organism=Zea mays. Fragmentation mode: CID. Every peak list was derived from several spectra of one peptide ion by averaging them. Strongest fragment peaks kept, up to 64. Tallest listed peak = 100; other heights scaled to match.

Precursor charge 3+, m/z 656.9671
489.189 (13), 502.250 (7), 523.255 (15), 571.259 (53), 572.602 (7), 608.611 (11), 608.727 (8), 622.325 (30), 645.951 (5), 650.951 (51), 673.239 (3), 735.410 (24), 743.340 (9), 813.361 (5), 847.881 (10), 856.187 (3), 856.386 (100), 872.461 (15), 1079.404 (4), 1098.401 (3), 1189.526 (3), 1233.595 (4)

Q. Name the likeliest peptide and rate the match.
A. EQPEDHTEMHLVYANR (very high)

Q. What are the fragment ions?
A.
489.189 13 ?
502.250 7 y8^2+
523.255 15 y4
571.259 53 y14^3+
572.602 7 ?
608.611 11 ?
608.727 8 b10-H2O^2+
622.325 30 y5
645.951 5 ?
650.951 51 parent-H2O^3+
673.239 3 ?
735.410 24 y6
743.340 9 y12^2+
813.361 5 ?
847.881 10 y14-NH3^2+
856.187 3 ?
856.386 100 y14^2+
872.461 15 y7
1079.404 4 b9-H2O
1098.401 3 ?
1189.526 3 ?
1233.595 4 y10